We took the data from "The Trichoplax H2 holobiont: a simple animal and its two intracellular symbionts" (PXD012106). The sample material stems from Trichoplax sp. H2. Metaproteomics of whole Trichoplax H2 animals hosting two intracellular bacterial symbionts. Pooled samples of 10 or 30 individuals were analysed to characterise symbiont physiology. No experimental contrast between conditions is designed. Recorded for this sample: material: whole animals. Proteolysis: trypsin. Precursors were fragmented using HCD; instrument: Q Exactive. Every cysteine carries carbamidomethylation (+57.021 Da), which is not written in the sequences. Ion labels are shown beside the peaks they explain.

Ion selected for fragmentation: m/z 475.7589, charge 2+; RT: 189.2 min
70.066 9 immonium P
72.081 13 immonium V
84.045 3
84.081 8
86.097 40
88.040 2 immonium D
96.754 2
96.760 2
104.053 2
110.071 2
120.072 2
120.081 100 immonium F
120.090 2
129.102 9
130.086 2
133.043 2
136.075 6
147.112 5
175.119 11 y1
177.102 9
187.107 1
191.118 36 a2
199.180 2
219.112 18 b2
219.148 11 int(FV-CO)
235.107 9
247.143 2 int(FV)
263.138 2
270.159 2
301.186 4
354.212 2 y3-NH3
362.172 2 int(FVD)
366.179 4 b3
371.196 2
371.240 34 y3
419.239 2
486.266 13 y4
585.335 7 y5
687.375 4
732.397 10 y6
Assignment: FAFVDPVR, probability 99%
Calculated mass: 949.5022 Da
Precursor mass error: +1.2 ppm
Explained intensity: 69%
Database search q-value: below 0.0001
Protein match: FYVE-type domain-containing protein (TRIADDRAFT_62050, B3SCP5)